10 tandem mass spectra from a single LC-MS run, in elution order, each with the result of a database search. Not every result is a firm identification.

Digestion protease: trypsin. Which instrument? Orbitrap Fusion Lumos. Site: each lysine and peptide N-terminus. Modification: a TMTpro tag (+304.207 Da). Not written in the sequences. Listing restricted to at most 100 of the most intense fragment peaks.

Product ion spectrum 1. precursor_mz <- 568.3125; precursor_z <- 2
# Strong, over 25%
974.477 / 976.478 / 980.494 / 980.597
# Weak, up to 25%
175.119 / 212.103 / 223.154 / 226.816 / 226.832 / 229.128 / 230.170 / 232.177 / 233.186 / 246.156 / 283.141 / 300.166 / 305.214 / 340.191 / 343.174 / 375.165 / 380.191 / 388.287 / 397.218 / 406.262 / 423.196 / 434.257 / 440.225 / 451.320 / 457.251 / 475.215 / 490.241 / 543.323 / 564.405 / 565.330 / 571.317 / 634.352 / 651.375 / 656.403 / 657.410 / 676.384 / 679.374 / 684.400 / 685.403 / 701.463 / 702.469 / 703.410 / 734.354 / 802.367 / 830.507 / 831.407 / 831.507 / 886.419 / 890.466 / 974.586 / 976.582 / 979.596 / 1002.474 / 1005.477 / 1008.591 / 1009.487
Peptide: PYNPNAR
How sure: uncertain
Could also be: none
Measured neutral mass: 1134.610 Da
Peak labels: y(1) (175.119); y(4)²⁺ (229.128); y(2) (246.156); whole tag (305.214); y(3)-NH3 (343.174); y(4)-NH3 (440.225); y(4) (457.251); b(2) (565.330); a(3) (651.375); b(3) (679.374); y(6) (734.354); b(5) (890.466)

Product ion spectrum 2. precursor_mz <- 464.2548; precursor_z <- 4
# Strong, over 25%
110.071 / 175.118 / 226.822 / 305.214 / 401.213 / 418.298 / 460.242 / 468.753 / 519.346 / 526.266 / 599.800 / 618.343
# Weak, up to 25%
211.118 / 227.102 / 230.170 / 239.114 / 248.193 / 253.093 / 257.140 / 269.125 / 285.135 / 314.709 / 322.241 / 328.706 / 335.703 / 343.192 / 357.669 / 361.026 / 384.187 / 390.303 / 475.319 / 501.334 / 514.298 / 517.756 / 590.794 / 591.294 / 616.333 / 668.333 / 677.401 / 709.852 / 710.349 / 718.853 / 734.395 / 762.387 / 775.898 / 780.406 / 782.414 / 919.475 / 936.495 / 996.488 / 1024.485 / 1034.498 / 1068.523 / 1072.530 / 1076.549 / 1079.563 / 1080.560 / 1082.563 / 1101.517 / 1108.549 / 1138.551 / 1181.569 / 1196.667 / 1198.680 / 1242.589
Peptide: ITHFDHERIPER
How sure: secure
Could also be: none
Chemical formula: C76[13C]7H129N23[15N]2O23 | Error: +1.7 ppm | Bond coverage: 9 of 11 | Measured neutral mass: 1852.990 Da
Peak labels: H immonium (110.071); y(1) (175.118); internal TH-CO (211.118); internal PE (227.102); internal TH (239.114); internal DH (253.093); internal HF-CO (257.140); internal HF (285.135); whole tag (305.214); b(3)²⁺ (328.706); y(5)²⁺ (335.703); y(3)-NH3 (384.187); a(1) (390.303); y(3) (401.213); b(1) (418.298); y(7)-NH3²⁺ (460.242); y(7)²⁺ (468.753); b(2)-H2O (501.334); y(4) (514.298); y(8)-NH3²⁺ (517.756); b(2) (519.346); y(8)²⁺ (526.266); y(9)-H2O²⁺ (590.794); y(9)²⁺ (599.800); y(10)²⁺ (668.333); y(11)-H2O²⁺ (709.852); y(11)²⁺ (718.853); y(6)-NH3 (782.414); y(7)-NH3 (919.475); y(7) (936.495); y(8)-NH3 (1034.498); y(9)-NH3 (1181.569)

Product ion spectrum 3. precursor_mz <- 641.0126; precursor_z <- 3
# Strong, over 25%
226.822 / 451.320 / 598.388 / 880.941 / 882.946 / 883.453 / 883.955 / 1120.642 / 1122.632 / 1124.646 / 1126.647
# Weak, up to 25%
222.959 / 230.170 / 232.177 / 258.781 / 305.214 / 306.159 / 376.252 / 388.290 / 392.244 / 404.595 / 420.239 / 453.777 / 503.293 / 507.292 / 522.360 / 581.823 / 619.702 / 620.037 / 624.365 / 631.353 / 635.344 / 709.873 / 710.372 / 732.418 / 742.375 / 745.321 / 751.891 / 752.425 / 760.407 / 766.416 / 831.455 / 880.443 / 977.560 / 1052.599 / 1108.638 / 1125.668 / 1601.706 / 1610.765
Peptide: MALRQEQEQLQSR
How sure: probable
Could also be: none
Chemical formula: C73[13C]7H138N24[15N]2O26S | Error: -0.6 ppm | Bond coverage: 4 of 12 | Measured neutral mass: 1920.016 Da
Peak labels: whole tag (305.214); y(4) (503.293); b(2) (507.292); y(5) (631.353); precursor-NH3³⁺ (635.344); b(9)²⁺ (709.873); b(9)²⁺ iso1 (710.372); b(10)²⁺ (766.416)

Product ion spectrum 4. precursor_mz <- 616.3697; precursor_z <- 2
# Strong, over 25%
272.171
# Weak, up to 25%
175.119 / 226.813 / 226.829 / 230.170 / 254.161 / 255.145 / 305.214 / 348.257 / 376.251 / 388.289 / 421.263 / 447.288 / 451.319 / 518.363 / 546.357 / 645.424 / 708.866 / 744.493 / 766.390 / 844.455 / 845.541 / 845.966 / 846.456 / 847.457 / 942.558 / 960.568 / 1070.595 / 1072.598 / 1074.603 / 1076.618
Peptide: AAVVVTDPR
How sure: secure
Could also be: none
Chemical formula: C48[13C]7H95N13[15N]2O16 | Error: -0.7 ppm | Bond coverage: 8 of 8 | Measured neutral mass: 1230.725 Da
Peak labels: y(1) (175.119); y(2)-H2O (254.161); y(2)-NH3 (255.145); y(2) (272.171); whole tag (305.214); a(1) (348.257); b(1) (376.251); b(2) (447.288); a(3) (518.363); b(3) (546.357); b(4) (645.424); b(5) (744.493); b(6) (845.541); b(7)-H2O (942.558); b(7) (960.568)

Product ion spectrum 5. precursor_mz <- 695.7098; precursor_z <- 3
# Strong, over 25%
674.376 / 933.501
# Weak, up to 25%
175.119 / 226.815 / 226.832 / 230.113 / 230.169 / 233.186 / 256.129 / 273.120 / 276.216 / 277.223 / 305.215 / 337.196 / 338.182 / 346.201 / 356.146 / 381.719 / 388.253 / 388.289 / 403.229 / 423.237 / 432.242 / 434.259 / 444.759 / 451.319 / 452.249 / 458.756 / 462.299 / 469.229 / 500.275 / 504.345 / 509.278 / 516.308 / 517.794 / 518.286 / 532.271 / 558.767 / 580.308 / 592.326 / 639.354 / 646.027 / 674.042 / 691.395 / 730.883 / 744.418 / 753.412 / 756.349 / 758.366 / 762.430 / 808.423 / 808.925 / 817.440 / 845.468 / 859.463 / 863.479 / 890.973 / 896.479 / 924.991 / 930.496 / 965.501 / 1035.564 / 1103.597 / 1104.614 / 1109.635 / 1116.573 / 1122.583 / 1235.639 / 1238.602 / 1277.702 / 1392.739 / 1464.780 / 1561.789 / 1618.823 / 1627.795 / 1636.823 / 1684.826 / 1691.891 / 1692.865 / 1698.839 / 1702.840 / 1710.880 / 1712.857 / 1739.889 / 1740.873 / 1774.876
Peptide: M(ox)QIDSKPEELDR
How sure: secure
Could also be: none
Chemical formula: C76[13C]14H151N19[15N]4O30S | Error: +0.3 ppm | Bond coverage: 8 of 11 | Measured neutral mass: 2084.108 Da
Peak labels: y(1) (175.119); y(2)-NH3 (273.120); whole tag (305.215); y(3) (403.229); b(1) (452.249); b(2)-CH4SO (516.308); y(4) (532.271); b(2) (580.308); y(8)²⁺ (639.354); precursor-CH4SO³⁺ (674.376); b(4)-CH4SO (744.418); y(10)²⁺ (753.412); y(6) (758.366); b(4) (808.423); y(11)-NH3²⁺ (808.925); y(11)²⁺ (817.440); y(8) (1277.702); y(9) (1392.739)

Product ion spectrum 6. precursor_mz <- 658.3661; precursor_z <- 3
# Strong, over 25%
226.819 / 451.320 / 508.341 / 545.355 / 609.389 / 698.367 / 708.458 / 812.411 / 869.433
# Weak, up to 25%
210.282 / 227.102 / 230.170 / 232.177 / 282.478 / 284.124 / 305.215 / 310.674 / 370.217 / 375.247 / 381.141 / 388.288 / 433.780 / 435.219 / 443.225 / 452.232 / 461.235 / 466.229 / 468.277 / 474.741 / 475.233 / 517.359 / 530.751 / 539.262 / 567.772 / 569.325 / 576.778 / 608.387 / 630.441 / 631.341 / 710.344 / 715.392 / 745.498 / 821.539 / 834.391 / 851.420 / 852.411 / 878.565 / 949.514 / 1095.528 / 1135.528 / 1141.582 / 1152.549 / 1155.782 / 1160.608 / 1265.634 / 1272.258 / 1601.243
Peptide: YTENGPEGLVTGK
How sure: secure
Could also be: none
Chemical formula: C75[13C]14H143N17[15N]4O28 | Error: +0.1 ppm | Bond coverage: 11 of 12 | Measured neutral mass: 1972.076 Da
Peak labels: internal PE (227.102); internal GPE (284.124); whole tag (305.215); y(1) (451.320); b(1) (468.277); y(2) (508.341); b(2) (569.325); y(3) (609.389); b(3) (698.367); y(4) (708.458); b(4) (812.411); y(5) (821.539); b(5)-H2O (851.420); b(5)-NH3 (852.411); b(5) (869.433); y(6) (878.565); b(7) (1095.528); b(8)-NH3 (1135.528); b(8) (1152.549); b(9) (1265.634)

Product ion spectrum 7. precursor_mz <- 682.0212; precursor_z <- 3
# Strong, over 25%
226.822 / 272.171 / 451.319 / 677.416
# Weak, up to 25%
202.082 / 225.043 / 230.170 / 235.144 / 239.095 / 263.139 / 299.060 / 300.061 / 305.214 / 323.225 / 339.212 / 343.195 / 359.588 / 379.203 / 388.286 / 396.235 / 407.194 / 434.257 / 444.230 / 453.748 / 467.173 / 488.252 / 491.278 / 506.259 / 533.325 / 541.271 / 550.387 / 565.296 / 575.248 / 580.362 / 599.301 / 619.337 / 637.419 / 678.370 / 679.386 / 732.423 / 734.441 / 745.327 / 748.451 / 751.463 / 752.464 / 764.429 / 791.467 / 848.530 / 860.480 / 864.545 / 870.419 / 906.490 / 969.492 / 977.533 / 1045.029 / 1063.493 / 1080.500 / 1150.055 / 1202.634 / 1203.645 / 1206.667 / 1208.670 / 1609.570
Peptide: EMLLDAM(ox)ENPEK
How sure: secure
Could also be: none
Chemical formula: C75[13C]14H148N16[15N]4O29S2 | Error: -4.7 ppm | Bond coverage: 10 of 11 | Measured neutral mass: 2043.042 Da
Peak labels: whole tag (305.214); y(3)²⁺ (339.212); y(4)²⁺ (396.235); b(1) (434.257); y(1) (451.319); b(2) (565.296); y(2) (580.362); y(3) (677.416); b(3) (678.370); b(4) (791.467); b(5) (906.490); b(6) (977.533)

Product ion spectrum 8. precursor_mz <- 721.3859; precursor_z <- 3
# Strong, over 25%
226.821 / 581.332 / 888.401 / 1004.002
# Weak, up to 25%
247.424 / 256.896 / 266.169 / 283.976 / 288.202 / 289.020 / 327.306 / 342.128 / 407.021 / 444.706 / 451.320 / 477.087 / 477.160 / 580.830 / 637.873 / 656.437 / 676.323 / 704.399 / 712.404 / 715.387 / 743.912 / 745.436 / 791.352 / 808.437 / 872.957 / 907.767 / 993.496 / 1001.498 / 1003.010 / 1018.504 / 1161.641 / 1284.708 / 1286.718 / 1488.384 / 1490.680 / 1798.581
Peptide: RLVPFEDLPDEEVGSR
How sure: probable
Could also be: none
Chemical formula: C89[13C]7H153N23[15N]2O31 | Error: +0.9 ppm | Bond coverage: 6 of 15 | Measured neutral mass: 2161.136 Da
Peak labels: internal PDE (342.128); y(8)²⁺ (444.706); b(7)²⁺ (581.332); b(8)²⁺ (637.873); b(3)-NH3 (656.437); y(6) (676.323); precursor-H2O³⁺ (715.387); b(10)²⁺ (743.912); y(7) (791.352); b(11)²⁺ (808.437); b(12)²⁺ (872.957); y(8) (888.401); y(9) (1001.498)

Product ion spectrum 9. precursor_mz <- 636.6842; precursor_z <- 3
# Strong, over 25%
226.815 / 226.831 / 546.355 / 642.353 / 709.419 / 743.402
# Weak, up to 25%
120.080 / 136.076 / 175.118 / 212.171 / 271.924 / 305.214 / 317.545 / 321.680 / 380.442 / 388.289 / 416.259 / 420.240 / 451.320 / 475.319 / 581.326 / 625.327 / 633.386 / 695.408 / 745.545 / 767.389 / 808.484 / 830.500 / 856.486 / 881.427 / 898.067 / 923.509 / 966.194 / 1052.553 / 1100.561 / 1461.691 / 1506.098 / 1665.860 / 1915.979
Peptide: GLAYVDELTPEQIR
How sure: secure
Could also be: none
Chemical formula: C79[13C]7H139N19[15N]2O27 | Error: -0.9 ppm | Bond coverage: 10 of 13 | Measured neutral mass: 1907.031 Da
Peak labels: Y immonium (136.076); y(1) (175.118); whole tag (305.214); y(5)²⁺ (321.680); y(3) (416.259); b(2) (475.319); b(3) (546.355); y(5)-NH3 (625.327); y(5) (642.353); b(4) (709.419); y(6) (743.402); b(5) (808.484); y(7) (856.486); b(6) (923.509); b(7) (1052.553); y(9) (1100.561)

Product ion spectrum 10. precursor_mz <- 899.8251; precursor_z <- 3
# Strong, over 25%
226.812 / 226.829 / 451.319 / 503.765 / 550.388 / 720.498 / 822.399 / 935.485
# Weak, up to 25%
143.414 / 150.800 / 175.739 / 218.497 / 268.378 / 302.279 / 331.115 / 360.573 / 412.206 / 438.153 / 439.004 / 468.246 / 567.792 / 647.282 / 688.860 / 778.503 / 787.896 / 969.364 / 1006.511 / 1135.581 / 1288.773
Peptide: MQEEIAQLEVTGESGAGLVK
How sure: probable
Could also be: none
Chemical formula: C104[13C]14H199N25[15N]4O39S | Error: -0.6 ppm | Bond coverage: 6 of 19 | Measured neutral mass: 2696.453 Da
Peak labels: y(1) (451.319); y(2) (550.388); y(4) (720.498); b(4) (822.399); b(5) (935.485); b(6) (1006.511)